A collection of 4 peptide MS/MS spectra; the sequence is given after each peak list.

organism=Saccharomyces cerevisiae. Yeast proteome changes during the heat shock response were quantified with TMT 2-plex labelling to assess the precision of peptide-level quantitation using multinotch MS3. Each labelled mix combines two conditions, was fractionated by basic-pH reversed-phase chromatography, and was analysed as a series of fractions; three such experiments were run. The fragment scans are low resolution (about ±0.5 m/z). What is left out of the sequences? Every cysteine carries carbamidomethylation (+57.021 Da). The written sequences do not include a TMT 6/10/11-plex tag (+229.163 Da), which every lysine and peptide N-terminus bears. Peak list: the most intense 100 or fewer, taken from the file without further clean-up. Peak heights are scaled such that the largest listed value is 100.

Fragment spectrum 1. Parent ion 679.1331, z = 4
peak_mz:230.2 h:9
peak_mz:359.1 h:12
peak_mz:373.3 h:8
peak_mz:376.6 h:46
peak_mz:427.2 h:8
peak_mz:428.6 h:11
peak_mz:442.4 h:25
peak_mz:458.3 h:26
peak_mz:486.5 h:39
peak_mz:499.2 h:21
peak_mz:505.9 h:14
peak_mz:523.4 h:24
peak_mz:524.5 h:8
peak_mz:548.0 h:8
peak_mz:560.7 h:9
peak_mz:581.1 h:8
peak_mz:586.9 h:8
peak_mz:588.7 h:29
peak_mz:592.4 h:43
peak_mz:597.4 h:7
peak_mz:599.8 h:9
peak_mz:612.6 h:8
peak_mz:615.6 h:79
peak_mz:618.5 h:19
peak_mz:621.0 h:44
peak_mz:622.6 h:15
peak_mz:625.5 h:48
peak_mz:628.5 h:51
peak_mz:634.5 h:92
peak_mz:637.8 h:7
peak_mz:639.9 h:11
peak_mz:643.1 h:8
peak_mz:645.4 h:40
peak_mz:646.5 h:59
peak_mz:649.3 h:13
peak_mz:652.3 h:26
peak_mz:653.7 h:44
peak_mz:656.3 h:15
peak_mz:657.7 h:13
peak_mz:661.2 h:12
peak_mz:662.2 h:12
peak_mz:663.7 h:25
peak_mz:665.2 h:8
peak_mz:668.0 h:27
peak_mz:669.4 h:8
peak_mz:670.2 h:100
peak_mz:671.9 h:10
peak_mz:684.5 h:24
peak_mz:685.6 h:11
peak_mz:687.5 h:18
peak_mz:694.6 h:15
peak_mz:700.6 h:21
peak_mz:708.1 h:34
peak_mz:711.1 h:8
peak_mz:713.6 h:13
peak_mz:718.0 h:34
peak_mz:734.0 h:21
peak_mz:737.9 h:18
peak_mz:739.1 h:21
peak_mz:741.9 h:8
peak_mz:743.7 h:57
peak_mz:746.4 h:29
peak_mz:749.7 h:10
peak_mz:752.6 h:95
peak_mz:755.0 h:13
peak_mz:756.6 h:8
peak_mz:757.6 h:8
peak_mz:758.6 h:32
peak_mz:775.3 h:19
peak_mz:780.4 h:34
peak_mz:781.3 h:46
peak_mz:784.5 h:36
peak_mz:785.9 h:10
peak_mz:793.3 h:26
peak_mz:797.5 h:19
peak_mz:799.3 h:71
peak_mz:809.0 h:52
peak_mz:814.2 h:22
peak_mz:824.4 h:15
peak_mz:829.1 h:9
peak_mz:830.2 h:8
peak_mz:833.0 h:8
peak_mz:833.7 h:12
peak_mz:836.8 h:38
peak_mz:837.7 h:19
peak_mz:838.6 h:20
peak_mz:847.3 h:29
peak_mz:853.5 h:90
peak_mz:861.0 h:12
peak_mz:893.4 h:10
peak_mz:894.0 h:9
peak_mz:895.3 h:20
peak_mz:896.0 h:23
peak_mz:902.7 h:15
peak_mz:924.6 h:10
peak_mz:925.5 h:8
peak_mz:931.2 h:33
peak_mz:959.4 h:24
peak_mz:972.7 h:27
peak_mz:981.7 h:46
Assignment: EVPELLKFTCNATHELVVR - 0.99
Peak assignments: y3 (373.3); y4 (486.5); y5 (615.6); y6 (752.6); y7 (853.5); y7++ (427.2); y8 (924.6); y13++ (902.7); y14++ (959.4); b2 (458.3); b4 (684.5); b5 (797.5); b8++ (708.1); b9++ (758.6); b10++ (838.6); b11++ (896.0); b12++ (931.2); b13++ (981.7); b15+++ (743.7); b16+++ (781.3); y5-H2O (597.4); b4 isotope (685.6)

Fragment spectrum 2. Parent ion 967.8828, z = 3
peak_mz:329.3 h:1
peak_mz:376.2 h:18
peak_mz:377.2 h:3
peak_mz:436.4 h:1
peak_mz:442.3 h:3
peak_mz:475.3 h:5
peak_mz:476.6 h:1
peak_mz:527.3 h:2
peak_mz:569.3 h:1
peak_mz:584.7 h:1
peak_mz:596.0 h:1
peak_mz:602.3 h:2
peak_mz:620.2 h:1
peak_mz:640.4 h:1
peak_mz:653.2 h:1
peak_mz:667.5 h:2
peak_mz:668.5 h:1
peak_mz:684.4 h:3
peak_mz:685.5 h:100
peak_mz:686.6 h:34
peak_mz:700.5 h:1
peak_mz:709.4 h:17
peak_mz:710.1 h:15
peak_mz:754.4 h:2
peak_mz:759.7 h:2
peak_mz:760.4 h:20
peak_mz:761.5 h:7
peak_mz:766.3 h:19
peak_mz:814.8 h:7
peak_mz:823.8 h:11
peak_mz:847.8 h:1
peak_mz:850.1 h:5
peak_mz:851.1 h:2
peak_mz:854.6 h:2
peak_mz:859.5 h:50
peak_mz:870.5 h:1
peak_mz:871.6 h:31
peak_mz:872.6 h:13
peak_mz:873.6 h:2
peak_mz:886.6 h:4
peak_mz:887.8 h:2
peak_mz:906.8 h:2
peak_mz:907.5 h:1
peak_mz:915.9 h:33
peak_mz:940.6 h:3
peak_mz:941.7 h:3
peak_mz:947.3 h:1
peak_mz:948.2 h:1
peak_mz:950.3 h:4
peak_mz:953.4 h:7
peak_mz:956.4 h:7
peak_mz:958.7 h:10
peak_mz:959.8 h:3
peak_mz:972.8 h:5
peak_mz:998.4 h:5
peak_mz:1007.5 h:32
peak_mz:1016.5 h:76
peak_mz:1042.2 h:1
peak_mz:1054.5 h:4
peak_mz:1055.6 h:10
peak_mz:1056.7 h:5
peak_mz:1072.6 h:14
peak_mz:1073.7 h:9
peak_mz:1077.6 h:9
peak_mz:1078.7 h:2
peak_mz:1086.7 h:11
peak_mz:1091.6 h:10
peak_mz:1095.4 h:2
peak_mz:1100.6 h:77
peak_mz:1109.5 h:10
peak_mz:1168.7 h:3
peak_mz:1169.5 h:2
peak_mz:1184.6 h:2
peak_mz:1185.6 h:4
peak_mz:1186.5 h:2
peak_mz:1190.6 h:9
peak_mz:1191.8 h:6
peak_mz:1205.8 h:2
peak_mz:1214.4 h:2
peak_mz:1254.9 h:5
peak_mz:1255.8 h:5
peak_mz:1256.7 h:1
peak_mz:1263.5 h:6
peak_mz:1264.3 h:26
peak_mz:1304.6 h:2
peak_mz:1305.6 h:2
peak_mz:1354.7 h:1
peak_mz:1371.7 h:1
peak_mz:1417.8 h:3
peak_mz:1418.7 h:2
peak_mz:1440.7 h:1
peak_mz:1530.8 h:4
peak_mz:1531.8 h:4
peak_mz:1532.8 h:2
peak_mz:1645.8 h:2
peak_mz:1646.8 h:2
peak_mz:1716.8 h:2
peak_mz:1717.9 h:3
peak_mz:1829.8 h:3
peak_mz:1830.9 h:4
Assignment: VLCGTPGYINLLDALNSWPLVK - 0.99
Peak assignments: y1 (376.2); y2 (475.3); y4 (685.5); y5 (871.6); y6 (958.7); y7 (1072.6); b1 (329.3); b2 (442.3); b3 (602.3); b5 (760.4); b8 (1077.6); b9 (1190.6); b11 (1417.8); b11++ (709.4); b12 (1530.8); b12++ (766.3); b13++ (823.8); b14 (1716.8); b15++ (915.9); b16++ (972.8); b17++ (1016.5); b18++ (1109.5); y6-H2O (940.6); y7-NH3 (1055.6); y8-NH3 (1168.7); b14-H2O++ (850.1); a7 (886.6); y1 isotope (377.2); y4 isotope (686.6); b5 isotope (761.5); y5 isotope (872.6); y6 isotope (959.8); y7-NH3 isotope (1056.7); y7 isotope (1073.7); b8 isotope (1078.7); y8-NH3 isotope (1169.5); b11 isotope (1418.7); b12 isotope (1531.8); b14 isotope (1717.9)

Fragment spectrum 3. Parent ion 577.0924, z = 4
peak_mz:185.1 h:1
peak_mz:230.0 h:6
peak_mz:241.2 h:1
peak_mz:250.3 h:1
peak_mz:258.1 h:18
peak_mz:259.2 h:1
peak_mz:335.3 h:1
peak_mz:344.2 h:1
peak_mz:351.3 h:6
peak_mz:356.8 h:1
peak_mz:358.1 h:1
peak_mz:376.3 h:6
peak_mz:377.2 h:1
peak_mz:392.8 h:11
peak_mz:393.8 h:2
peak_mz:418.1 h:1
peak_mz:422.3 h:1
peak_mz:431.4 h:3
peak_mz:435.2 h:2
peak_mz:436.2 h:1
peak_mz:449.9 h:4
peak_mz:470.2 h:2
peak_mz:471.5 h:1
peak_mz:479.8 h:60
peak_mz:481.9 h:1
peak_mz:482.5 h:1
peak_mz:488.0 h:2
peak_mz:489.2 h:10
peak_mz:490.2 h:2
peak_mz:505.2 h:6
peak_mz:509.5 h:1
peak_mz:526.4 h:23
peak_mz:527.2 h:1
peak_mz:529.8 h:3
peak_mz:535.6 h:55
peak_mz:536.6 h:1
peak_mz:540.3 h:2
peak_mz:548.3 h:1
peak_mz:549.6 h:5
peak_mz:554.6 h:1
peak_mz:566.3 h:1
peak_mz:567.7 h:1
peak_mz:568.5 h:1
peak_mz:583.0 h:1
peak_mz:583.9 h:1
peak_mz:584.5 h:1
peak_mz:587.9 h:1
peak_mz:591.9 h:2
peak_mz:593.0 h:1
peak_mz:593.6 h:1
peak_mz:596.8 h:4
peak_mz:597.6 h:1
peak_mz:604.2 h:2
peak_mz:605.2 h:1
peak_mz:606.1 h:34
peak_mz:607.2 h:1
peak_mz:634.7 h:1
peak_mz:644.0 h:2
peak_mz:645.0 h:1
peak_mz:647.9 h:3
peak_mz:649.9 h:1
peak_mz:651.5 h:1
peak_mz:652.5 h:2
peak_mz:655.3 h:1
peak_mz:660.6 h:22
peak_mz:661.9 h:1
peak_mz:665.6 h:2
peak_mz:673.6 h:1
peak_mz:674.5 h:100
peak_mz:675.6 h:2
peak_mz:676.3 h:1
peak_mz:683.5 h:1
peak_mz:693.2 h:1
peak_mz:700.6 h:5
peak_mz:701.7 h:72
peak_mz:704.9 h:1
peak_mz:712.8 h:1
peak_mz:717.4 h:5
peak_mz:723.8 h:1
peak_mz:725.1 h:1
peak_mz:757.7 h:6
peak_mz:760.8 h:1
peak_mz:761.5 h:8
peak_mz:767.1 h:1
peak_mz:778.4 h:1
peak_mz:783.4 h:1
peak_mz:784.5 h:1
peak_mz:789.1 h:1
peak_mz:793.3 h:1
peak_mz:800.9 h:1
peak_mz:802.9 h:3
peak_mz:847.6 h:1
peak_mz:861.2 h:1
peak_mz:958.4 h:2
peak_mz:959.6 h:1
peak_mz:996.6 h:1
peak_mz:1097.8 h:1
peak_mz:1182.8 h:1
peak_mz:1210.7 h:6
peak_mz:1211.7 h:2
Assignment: IRLGDLVTIHPCPDIK - 0.99
Peak assignments: y1 (376.3); y2 (489.2); y3 (604.2); y4 (701.7); y4++ (351.3); y6++ (479.8); y11++ (761.5); b5++ (392.8); b8++ (549.6); b9 (1210.7); b9++ (606.1); b10++ (674.5); b12++ (802.9); b12+++ (535.6); b10-H2O++ (665.6); y1 isotope (377.2); y2 isotope (490.2); b9 isotope (1211.7)

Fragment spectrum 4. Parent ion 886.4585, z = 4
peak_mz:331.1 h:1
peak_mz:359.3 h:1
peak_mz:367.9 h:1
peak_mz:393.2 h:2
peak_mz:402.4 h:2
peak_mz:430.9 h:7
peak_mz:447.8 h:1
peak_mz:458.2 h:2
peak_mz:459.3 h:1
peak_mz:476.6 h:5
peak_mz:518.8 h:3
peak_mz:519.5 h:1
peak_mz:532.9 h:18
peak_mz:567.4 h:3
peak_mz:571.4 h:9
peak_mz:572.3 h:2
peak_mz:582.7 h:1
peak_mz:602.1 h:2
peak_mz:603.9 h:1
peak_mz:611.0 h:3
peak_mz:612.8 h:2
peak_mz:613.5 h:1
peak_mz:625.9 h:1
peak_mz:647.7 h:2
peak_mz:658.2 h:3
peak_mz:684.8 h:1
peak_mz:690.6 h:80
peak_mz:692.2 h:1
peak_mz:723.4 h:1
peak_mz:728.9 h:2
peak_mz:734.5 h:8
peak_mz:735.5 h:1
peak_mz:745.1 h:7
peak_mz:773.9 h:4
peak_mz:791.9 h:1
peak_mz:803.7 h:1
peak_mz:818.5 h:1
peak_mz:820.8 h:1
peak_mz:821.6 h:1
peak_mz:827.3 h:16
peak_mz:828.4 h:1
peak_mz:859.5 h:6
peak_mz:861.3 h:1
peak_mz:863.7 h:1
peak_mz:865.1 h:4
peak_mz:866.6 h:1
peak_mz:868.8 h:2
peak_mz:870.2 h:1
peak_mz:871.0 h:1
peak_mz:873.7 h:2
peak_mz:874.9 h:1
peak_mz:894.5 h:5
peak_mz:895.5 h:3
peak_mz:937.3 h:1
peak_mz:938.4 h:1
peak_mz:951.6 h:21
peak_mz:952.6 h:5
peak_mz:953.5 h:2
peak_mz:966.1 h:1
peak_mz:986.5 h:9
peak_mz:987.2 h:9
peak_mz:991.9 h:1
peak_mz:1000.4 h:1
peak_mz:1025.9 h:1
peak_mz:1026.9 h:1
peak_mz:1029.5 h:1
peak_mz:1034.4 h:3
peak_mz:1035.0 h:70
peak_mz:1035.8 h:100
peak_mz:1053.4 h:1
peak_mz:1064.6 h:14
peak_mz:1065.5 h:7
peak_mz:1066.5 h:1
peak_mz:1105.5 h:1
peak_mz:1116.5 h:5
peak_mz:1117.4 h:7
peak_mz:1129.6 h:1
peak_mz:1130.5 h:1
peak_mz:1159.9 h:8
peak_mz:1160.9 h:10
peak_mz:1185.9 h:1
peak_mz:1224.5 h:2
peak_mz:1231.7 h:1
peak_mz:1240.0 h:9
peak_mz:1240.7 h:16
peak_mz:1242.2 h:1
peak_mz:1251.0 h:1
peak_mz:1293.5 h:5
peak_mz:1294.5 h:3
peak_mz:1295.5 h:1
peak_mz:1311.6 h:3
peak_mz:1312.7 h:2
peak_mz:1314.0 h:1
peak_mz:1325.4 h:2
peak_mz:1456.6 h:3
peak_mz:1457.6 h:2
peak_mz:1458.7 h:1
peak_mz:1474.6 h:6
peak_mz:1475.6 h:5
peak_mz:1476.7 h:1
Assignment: EVIYCGICSYPPEYCEFSGKLKR - 0.99
Peak assignments: y7++ (647.7); y12++ (986.5); y13++ (1035.0); y13+++ (690.6); y16++ (1240.0); y16+++ (827.3); b3 (571.4); b4 (734.5); b5 (894.5); b6 (951.6); b7 (1064.6); b7++ (532.9); b8++ (612.8); b9 (1311.6); b10 (1474.6); b10-H2O (1456.6); b3 isotope (572.3); b4 isotope (735.5); b5 isotope (895.5); b6 isotope (952.6); b7 isotope (1065.5); b9 isotope (1312.7); b10-H2O isotope (1457.6); b10 isotope (1475.6)